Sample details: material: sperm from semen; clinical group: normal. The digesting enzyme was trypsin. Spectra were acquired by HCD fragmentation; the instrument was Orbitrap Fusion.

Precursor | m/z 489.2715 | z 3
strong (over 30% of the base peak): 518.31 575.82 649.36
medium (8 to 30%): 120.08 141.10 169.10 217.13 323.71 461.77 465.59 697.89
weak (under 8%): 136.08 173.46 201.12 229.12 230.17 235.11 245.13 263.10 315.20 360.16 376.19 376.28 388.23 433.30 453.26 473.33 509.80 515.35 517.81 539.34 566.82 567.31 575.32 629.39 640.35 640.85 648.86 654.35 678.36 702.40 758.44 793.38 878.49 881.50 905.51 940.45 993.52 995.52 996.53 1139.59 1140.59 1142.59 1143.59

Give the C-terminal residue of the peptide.
That is lysine (K).

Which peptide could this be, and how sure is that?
{"APFDLFENRK[TMT6plex]": "confident"}

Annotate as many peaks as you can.
y8^2 at 649.36; y7^2 at 575.82; y6^2 at 518.31; y9^2 at 697.89; a2 at 141.10; int(PF-28) at 217.13; y5^2 at 461.77; imm. F at 120.08; y9^3 at 465.59; y3^2 at 323.71; b2 at 169.10; whole tag at 230.17; y1 at 376.28; int(PFD) at 360.16; y4-17 at 758.44; int(PF) at 245.13; y3-17 at 629.39; y8-17^2 at 640.85; y7-17^2 at 567.31; int(FD) at 263.10; y5-17 at 905.51; y4^2 at 388.23; int(FDL) at 376.19; y8-18^2 at 640.35; y5-17^2 at 453.26; y7-18^2 at 566.82; int(DL-28) at 201.12; y6-17^2 at 509.80; int(DL) at 229.12; y2-17 at 515.35; int(FD-28) at 235.11; y3-17^2 at 315.20